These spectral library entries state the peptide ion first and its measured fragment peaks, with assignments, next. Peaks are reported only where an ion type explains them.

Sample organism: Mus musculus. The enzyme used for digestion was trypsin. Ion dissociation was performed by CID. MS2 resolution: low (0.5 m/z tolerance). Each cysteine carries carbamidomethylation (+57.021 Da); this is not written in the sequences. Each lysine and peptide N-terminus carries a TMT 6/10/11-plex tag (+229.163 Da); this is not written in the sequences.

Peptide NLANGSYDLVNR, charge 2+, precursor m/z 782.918
(344.13, 12)(b1) (429.27, 12)(a2) (457.20, 16)(b2)
(484.21, 3)(y4-NH3) (501.20, 83)(y4) (502.13, 6)(y4 isotope)
(528.18, 17)(b3) (642.25, 9)(b4) (699.15, 4)(b5)
(768.18, 5)(b6-H2O) (774.14, 97)(precursor-H2O^2+) (923.23, 12)(y8)
(949.25, 4)(b7) (1037.43, 17)(y9) (1047.30, 6)(b8-NH3)
(1064.33, 100)(b8) (1065.41, 11)(b8 isotope) (1108.55, 18)(y10)
(1177.53, 9)(b9) (1221.49, 11)(y11) (1276.56, 10)(b10)
(1390.53, 8)(b11)
Confidence: 99%

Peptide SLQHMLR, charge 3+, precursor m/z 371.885
(110.08, 9)(immonium H) (278.65, 51)(y4^2+) (288.18, 24)(y2)
(317.10, 4)(b1) (334.07, 15)(y5-NH3^2+ or y5-H2O^2+) (348.09, 56)(b4^2+)
(366.16, 100)(precursor-H2O^3+) (413.69, 15)(b5^2+) (419.17, 67)(y3)
(420.13, 6)(y3 isotope) (430.21, 31)(b2) (470.11, 4)(b6^2+)
(556.12, 46)(y4) (557.09, 8)(y4 isotope) (558.17, 61)(b3)
(559.17, 8)(b3 isotope)
Confidence: 98%

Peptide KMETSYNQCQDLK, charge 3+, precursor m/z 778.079
(376.29, 23)(y1) (424.22, 11)(b3^2+) (489.36, 51)(y2)
(518.30, 12)(b5^2+) (599.87, 17)(b6^2+) (604.53, 32)(y3)
(657.00, 41)(b7^2+) (715.31, 7)(y4-NH3) (720.87, 58)(b8^2+)
(732.42, 29)(y4) (772.35, 100)(precursor-H2O^3+) (801.00, 24)(b9^2+)
(892.36, 26)(y5) (893.43, 8)(y5 isotope) (913.92, 17)(b11-NH3^2+ or b11-H2O^2+)
(922.56, 97)(b11^2+) (1003.43, 8)(y6-NH3) (1134.75, 11)(y7)
(1198.57, 7)(b6)
Confidence: 99%

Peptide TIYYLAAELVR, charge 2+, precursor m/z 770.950
(331.28, 73)(b1) (387.35, 57)(y3) (444.27, 64)(b2)
(607.32, 100)(b3) (608.32, 52)(b3 isotope) (658.23, 51)(y6)
(883.40, 71)(b5) (954.36, 62)(b6) (1097.46, 49)(y9)
(1154.46, 40)(b8)
Confidence: 99%